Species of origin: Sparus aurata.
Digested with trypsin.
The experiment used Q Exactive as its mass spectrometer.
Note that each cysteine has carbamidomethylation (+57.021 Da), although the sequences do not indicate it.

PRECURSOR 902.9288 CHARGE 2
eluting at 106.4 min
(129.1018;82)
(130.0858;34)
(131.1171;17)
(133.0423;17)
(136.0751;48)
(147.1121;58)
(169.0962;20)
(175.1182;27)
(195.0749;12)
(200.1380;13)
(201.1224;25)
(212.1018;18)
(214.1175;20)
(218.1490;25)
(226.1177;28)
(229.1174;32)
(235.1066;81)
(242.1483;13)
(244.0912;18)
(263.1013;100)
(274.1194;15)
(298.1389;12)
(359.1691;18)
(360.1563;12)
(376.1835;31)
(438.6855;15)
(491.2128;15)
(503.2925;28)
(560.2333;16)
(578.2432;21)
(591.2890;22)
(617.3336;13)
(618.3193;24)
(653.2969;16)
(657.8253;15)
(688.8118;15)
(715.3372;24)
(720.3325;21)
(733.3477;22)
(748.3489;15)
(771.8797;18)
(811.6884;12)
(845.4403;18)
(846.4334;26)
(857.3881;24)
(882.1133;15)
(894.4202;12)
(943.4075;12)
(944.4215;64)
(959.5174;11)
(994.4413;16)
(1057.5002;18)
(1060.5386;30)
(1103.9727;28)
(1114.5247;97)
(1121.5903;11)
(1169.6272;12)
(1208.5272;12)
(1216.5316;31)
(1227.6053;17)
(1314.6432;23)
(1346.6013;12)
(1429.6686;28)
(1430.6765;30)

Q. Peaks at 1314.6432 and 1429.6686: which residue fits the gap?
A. Here the gap is 115.0254, a match for aspartate (D) with its residue mass of 115.0269.

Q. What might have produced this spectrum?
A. DFIDSLGLSHEQNMAK (99%)

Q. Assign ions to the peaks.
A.
129.10 y1-18
130.09 y1-17
147.11 y1
200.14 y2-18
201.12 y2-17
218.15 y2
229.12 int ID
235.11 a2
263.10 b2
376.18 b3
491.21 b4
560.23 b5-18
578.24 b5
591.29 y5
657.83 y12(2+)
715.34 y13(2+)
720.33 y6
748.35 b7
771.88 y14(2+)
857.39 y7
894.42 p-17(2+)
944.42 y8
1057.50 y9
1114.52 y10
1227.61 y11
1314.64 y12
1429.67 y13
1430.68 y13 M+1